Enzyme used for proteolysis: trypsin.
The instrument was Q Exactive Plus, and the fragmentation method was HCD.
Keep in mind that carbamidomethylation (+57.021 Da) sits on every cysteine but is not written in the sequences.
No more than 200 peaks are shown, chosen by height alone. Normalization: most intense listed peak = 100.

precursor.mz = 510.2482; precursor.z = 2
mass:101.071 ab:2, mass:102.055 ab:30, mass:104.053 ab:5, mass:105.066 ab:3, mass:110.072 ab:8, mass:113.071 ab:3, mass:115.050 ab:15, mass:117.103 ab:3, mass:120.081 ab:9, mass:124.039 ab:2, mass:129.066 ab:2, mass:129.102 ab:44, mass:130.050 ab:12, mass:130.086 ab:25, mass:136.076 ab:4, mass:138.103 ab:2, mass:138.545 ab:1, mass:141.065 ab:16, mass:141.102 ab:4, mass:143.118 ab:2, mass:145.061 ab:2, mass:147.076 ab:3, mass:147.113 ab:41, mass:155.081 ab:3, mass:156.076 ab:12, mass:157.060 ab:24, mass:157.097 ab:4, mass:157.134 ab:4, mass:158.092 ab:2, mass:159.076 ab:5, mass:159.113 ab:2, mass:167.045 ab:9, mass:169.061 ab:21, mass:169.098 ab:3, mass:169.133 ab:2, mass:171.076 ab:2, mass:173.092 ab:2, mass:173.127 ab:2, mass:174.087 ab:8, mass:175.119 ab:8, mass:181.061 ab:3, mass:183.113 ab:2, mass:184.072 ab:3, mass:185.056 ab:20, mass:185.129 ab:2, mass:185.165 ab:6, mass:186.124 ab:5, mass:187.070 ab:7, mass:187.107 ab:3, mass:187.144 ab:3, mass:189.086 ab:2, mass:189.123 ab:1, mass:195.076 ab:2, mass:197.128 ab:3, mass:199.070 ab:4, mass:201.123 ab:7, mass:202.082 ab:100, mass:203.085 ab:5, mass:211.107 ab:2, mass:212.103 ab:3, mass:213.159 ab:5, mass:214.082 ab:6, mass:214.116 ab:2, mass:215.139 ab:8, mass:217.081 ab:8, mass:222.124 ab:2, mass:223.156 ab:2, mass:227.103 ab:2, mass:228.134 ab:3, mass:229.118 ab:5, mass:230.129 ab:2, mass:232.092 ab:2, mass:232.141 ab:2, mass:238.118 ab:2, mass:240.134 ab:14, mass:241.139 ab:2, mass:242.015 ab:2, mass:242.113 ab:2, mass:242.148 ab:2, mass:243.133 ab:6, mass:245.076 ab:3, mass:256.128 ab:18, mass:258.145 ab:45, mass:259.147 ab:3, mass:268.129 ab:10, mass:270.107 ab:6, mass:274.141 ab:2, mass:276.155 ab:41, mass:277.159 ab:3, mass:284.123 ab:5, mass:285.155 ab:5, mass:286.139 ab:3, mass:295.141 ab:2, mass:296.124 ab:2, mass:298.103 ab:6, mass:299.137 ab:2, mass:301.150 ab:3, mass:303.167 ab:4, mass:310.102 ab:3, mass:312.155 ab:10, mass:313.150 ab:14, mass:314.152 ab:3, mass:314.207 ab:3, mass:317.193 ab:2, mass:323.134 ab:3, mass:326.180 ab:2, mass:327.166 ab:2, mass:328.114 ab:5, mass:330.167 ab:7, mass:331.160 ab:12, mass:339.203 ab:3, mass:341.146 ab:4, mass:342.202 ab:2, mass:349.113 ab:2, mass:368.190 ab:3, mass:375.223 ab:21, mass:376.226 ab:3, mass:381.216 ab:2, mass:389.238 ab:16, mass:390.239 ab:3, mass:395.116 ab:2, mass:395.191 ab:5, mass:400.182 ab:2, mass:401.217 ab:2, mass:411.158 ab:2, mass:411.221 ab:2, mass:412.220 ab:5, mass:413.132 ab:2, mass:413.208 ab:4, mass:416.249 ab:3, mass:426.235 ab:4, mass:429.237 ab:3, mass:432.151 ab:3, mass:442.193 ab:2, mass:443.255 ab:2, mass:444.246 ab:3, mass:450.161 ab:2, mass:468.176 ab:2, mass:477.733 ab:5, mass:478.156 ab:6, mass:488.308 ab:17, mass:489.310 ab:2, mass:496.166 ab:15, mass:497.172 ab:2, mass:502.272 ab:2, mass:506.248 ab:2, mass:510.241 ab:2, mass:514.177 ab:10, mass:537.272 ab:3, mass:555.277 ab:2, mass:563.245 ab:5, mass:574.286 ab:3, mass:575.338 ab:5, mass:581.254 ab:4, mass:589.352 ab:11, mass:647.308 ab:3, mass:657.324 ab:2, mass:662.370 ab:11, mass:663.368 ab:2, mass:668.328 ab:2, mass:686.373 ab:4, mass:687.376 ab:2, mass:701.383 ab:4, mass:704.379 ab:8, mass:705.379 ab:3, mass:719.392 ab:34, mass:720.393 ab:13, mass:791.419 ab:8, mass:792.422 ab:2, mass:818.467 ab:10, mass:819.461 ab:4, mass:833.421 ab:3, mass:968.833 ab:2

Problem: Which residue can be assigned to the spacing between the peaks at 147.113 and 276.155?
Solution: With a residue mass of 129.043, glutamate (E) matches the gap of 129.042.

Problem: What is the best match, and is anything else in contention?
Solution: EGEDTLVEK [secure]

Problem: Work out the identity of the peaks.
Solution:
* 102.06 = a1
* 129.10 = y1-18
* 130.09 = y1-17
* 147.11 = y1
* 159.08 = a2
* 169.06 = b2-18
* 187.07 = b2
* 258.15 = y2-18
* 259.15 = y2-18 13C
* 276.16 = y2
* 277.16 = y2 13C
* 298.10 = b3-18
* 312.16 = internal DTL-18
* 314.21 = internal TLV
* 330.17 = internal DTL
* 342.20 = internal LVE
* 375.22 = y3
* 376.23 = y3 13C
* 413.13 = b4-18
* 488.31 = y4
* 489.31 = y4 13C
* 514.18 = b5-18
* 589.35 = y5
* 686.37 = y6-18
* 687.38 = y6-18 13C
* 704.38 = y6
* 705.38 = y6 13C
* 833.42 = y7

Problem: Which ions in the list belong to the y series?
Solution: y1, y2, y3, y4, y5, y6 and y7.

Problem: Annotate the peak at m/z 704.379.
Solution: The peak at m/z 704.379 comes from y6, that is, the last 6 residues (DTLVEK), charge 1+.

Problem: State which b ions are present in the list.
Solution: b2.

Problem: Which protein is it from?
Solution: V-type proton ATPase catalytic subunit A (VHA-A, O23654), residues 595 to 603; number of other genes with the same peptide: 1.